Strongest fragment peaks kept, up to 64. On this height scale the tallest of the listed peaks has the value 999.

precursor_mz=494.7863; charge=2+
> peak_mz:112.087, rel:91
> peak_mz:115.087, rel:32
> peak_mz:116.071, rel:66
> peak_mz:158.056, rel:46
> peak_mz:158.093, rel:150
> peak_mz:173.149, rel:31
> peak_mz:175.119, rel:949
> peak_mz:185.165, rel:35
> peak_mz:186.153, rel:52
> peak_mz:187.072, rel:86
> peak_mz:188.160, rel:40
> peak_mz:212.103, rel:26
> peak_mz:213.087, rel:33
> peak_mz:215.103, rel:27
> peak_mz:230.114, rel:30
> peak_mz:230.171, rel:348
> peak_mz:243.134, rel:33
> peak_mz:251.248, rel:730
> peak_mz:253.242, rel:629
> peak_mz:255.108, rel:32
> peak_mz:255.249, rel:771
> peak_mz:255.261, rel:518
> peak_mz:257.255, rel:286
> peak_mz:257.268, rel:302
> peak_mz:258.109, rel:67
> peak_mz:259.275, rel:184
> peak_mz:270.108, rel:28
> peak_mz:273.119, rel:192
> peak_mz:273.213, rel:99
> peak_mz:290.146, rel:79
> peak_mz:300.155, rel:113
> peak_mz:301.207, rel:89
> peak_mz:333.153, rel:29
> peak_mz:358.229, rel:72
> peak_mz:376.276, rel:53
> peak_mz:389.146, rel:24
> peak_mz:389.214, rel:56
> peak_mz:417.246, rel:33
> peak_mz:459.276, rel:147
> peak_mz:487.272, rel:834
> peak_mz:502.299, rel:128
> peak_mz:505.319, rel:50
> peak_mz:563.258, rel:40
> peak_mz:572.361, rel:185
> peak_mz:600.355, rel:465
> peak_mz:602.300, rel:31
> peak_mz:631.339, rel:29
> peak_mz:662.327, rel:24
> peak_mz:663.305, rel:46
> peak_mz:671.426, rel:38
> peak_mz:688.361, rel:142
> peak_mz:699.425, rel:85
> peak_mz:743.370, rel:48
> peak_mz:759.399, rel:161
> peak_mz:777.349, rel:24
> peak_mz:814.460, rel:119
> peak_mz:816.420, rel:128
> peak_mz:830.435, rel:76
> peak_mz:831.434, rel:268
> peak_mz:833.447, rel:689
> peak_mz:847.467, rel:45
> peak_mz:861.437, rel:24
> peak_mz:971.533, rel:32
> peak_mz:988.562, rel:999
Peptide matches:
1. (tmt)-AGELVDR (0.99)
Elemental formula: C39[13C]4H74N11[15N]O14; Monoisotopic mass: 987.5552 Da; Precursor mass error: +2.9 ppm; Explained intensity: 47%; Bond coverage: 6 of 6; Taxon: Cyprinodon variegatus; Residues the ladder does not order: none
Peak labels: 988.56 [precursor], 175.12 [y(1)], 487.27 [b(3)], 600.36 [b(4)], 230.17 [whole tag], 273.12 [y(2)-NH3], 572.36 [a(4)], 158.09 [y(1)-NH3], 459.28 [a(3)], 688.36 [y(6)], 502.30 [y(4)], 300.16 [internal GEL], 273.21 [a(1)], 112.09 [imm R-NH3], 301.21 [b(1)], 699.43 [b(5)], 290.15 [y(2)], 358.23 [b(2)], 389.21 [y(3)], 671.43 [a(5)], 631.34 [y(5)]

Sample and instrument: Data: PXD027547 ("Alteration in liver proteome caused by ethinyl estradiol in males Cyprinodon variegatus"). The sample comes from Cyprinodon variegatus. The sample: run type: fraction series; material: liver; sex: male; TMT mix: 5 ethinyl estradiol 100 ng/L pools and 5 solvent control (DMSO) pools; time: 7 days exposure. The proteins underwent trypsin digestion. Spectrometer: LTQ Orbitrap Elite.